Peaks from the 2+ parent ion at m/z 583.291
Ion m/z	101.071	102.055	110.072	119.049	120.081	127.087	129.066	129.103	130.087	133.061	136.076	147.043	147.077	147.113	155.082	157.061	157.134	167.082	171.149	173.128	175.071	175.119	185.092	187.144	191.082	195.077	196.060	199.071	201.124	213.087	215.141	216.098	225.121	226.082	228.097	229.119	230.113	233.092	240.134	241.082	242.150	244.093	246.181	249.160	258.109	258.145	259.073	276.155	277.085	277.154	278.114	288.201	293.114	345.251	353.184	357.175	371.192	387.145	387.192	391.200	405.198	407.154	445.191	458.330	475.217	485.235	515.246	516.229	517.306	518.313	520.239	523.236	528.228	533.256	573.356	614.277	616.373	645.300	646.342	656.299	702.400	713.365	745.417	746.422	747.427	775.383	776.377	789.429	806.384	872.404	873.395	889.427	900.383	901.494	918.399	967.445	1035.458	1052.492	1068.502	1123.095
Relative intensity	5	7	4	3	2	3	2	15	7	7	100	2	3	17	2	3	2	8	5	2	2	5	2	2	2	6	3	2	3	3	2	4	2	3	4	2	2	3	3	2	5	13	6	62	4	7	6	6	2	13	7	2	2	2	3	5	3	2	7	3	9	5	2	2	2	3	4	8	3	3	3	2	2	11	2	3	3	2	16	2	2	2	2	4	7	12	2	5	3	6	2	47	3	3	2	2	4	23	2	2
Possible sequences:
* IYNELQEEK (very strong)
Modified residues: none | Explained intensity: 70% | Backbone bonds with an ion: 8 of 8 | Residues whose order the peaks leave open: none
Identified fragments:
147.113 → y1
276.155 → y2
405.198 → y3
533.256 → y4
646.342 → y5
775.383 → y6
889.427 → y7
1052.492 → y8
277.154 → b2
391.200 → b3
520.239 → b4
129.103 → y1-H2O
130.087 → y1-NH3
258.145 → y2-H2O
387.192 → y3-H2O
515.246 → y4-H2O
516.229 → y4-NH3
1035.458 → y8-NH3
873.395 → b7-NH3
249.160 → a2
216.098 → internal NE-CO
226.082 → internal NE-H2O
230.113 → internal QE-CO
242.150 → internal LQ
244.093 → internal NE
258.109 → internal QE
278.114 → internal YN
353.184 → internal ELQ-H2O
357.175 → internal NEL
371.192 → internal ELQ
407.154 → internal YNE
485.235 → internal NELQ
101.071 → imm(Q)
102.055 → imm(E)
136.076 → imm(Y)

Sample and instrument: Cleaved with trypsin. Fragmentation: HCD; instrument: Q Exactive HF.